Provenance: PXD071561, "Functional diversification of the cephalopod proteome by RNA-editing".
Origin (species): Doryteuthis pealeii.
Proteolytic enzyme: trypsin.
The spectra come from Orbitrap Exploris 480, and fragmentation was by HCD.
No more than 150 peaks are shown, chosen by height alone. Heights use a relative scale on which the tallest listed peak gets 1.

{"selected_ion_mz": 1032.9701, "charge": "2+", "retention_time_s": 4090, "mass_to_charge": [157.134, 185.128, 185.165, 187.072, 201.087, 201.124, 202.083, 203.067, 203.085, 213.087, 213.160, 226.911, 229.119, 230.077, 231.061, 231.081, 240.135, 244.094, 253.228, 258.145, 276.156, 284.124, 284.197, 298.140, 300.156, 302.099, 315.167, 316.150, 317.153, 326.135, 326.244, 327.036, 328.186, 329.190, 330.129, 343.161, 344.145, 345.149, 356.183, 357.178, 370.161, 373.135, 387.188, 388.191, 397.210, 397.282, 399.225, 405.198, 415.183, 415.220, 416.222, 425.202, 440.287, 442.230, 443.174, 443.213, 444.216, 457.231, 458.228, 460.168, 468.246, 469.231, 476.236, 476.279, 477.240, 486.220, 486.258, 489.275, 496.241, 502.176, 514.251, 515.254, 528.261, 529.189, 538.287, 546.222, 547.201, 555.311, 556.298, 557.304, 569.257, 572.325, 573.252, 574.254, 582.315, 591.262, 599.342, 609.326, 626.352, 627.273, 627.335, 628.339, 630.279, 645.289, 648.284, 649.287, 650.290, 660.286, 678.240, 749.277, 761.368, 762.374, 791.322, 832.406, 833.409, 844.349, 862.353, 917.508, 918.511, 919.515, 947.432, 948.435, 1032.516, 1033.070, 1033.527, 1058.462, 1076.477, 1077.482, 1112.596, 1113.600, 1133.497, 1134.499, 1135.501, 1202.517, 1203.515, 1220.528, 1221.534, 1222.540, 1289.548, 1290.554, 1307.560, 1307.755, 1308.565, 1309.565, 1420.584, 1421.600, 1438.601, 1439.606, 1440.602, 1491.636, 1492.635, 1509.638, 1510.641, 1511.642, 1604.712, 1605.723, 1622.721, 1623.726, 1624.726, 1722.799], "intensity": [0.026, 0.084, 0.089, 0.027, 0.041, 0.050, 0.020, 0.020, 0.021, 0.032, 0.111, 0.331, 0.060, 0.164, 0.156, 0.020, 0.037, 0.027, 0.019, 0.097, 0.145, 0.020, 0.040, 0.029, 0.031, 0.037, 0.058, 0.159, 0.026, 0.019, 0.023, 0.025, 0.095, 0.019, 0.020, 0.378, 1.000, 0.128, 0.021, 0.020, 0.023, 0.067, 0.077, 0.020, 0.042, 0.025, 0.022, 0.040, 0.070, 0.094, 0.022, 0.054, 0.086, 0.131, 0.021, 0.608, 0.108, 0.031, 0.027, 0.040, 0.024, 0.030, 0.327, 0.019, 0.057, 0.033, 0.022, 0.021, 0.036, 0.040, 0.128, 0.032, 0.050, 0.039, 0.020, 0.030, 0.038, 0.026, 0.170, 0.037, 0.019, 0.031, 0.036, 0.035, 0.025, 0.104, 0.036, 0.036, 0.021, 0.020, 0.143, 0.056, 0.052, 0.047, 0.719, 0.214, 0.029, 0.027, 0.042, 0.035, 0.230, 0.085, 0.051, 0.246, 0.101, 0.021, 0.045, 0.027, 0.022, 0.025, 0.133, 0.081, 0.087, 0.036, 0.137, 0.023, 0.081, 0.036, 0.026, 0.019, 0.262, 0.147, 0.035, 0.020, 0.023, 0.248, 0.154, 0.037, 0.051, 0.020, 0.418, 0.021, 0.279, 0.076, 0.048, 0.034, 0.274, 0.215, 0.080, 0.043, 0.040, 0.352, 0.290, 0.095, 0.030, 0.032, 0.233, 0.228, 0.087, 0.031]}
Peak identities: 276.156 y2 | 405.198 y3 | 476.236 y4 | 591.262 y5 | 648.284 y6 | 761.368 y7 | 832.406 y8 | 947.432 y9 | 1076.477 y10 | 1133.497 y11 | 1220.528 y12 | 1307.560 y13 | 1438.601 y14 | 1509.638 y15 | 1622.721 y16 | 231.061 b2 | 344.145 b3 | 443.213 b4 | 556.298 b5 | 627.335 b6 | 258.145 y2-H2O | 387.188 y3-H2O | 458.228 y4-H2O | 573.252 y5-H2O | 630.279 y6-H2O | 1058.462 y10-H2O | 1202.517 y12-H2O | 1289.548 y13-H2O | 1420.584 y14-H2O | 1491.636 y15-H2O | 1604.712 y16-H2O | 326.135 b3-H2O | 425.202 b4-H2O | 538.287 b5-H2O | 609.326 b6-H2O | 203.067 a2 | 316.150 a3 | 415.220 a4 | 599.342 a6 | 157.134 internal-IA-CO | 185.128 internal-IA | 185.165 internal-LV-CO | 187.072 internal-GE | 201.087 internal-AE | 201.124 internal-DL-CO | 203.085 internal-AM | 213.160 internal-LV | 229.119 internal-DL | 244.094 internal-GDA | 284.197 internal-VIA | 300.156 internal-DAI | 302.099 internal-GED | 326.244 internal-LVI | 328.186 internal-DLV | 330.129 internal-AEE | 357.178 internal-DAIG | 373.135 internal-GEDA | 397.282 internal-LVIA | 317.153 a3 13C | 329.190 internal-DLV 13C | 345.149 b3 13C | 388.191 y3-H2O 13C | 416.222 a4 13C | 444.216 b4 13C | 477.240 y4 13C | 557.304 b5 13C | 628.339 b6 13C | 649.287 y6 13C | 650.290 y6 13C2 | 762.374 y7 13C | 833.409 y8 13C | 948.435 y9 13C | 1077.482 y10 13C | 1134.499 y11 13C | 1135.501 y11 13C2 | 1203.515 y12-H2O 13C | 1221.534 y12 13C | 1222.540 y12 13C2 | 1290.554 y13-H2O 13C | 1308.565 y13 13C | 1309.565 y13 13C2 | 1439.606 y14 13C | 1440.602 y14 13C2 | 1492.635 y15-H2O 13C | 1510.641 y15 13C | 1511.642 y15 13C2 | 1605.723 y16-H2O 13C | 1623.726 y16 13C | 1624.726 y16 13C2
Interpretation: N[Deamidated]DLVIAMSSGEDAIGDAEEK
Assignment confidence: almost certain, 98%
Other possibilities: none in contention
Formula: C84H137N21O37S; Calculated monoisotopic mass: 2063.9205 Da; Precursor mass error: +2.5 ppm; Intensity explained: 77%; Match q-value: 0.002; Measured neutral mass: 2063.926 Da